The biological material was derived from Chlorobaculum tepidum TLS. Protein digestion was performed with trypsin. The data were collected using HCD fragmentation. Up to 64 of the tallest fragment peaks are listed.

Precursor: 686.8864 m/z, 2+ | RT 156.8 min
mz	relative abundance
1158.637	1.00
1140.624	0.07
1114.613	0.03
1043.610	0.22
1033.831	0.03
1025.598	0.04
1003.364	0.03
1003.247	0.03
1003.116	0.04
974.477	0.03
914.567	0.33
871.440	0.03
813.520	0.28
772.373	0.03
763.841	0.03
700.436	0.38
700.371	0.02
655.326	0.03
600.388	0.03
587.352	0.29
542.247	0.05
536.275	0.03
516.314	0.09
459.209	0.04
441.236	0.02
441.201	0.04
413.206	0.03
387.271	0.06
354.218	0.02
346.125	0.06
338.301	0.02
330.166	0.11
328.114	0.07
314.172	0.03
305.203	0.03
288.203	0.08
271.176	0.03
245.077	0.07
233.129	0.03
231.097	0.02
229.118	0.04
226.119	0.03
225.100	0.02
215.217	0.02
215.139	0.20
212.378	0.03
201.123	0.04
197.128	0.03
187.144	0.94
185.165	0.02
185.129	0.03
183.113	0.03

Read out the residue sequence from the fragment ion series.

The neutral mass is 1371.758 Da for the 2+ precursor at m/z 686.8864.

We read the y series from the C-terminus, starting from water plus a proton (19.018):
y2 288.203: +269.185 = tentatively L/I + R, order unknown
y3 387.271: +99.068 = V
y4 516.314: +129.043 = E
y5 587.352: +71.038 = A
y6 700.436: +113.084 = L/I
y7 813.520: +113.084 = L/I
y8 914.567: +101.047 = T
y9 1043.610: +129.043 = E
y10 1158.637: +115.027 = D
Final y -> MH+: 214.13 = tentatively L/I + T, order unknown

With a proton (1.007) as the starting point, the b ladder from the N-terminus reads:
b2 215.139: +214.132 = tentatively L/I + T, order unknown
b3 330.166: +115.027 = D
b4 459.209: +129.043 = E

The steps fix [214.132 Da]DETLLAEV[269.185 Da], where a mass stands for residues that they leave open. I and L are not distinguished.

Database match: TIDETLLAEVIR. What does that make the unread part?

TI accounts for the 214.132 gap (calc. 214.132).
IR accounts for the 269.185 gap (calc. 269.185).
Total: 1371.761 Da calculated, 1371.758 Da from the precursor.

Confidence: almost certain, 99%
Peak assignments: int. LA at 185.129, a_2 at 187.144, b_2-18 at 197.128, int. ID-28 at 201.123, b_2 at 215.139, int. ID at 229.118, int. ET at 231.097, int. DE at 245.077, y_2-17 at 271.176, y_2 at 288.203, int. LAE at 314.172, int. DET-18 at 328.114, b_3 at 330.166, int. DET at 346.125, y_3 at 387.271, b_4-18 at 441.201, b_4 at 459.209, y_4 at 516.314, b_5-18 at 542.247, y_5 at 587.352, b_6-18 at 655.326, y_6 at 700.436, y_7 at 813.520, y_8 at 914.567, y_9-18 at 1025.598, y_9 at 1043.610, y_10-18 at 1140.624, y_10 at 1158.637